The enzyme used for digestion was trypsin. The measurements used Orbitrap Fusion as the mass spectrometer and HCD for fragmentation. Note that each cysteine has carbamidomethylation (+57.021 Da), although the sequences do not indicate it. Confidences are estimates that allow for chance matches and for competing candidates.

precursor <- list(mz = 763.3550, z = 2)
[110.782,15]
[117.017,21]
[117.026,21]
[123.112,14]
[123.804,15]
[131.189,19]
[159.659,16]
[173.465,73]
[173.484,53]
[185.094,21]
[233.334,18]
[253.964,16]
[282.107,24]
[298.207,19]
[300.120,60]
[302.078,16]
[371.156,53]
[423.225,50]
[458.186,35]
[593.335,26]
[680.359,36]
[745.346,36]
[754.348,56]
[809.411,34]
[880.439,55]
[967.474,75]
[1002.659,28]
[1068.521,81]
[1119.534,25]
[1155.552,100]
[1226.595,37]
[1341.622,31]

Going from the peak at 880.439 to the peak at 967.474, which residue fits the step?
The difference is 87.035, which corresponds to serine (S), residue mass 87.032.

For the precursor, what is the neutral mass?
That works out to 1524.695 Da: (m/z − 1.00728) × 2.

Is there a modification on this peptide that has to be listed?
None.

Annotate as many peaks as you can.
423.225 [y3], 593.335 [y5], 680.359 [y6], 809.411 [y7], 880.439 [y8], 967.474 [y9], 1068.521 [y10], 1155.552 [y11], 1226.595 [y12], 1341.622 [y13], 185.094 [b2], 300.120 [b3], 371.156 [b4], 458.186 [b5], 282.107 [b3-H2O], 754.348 [prec-H2O++]

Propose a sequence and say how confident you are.
#1 PSDASTSAESAVFEK (99%)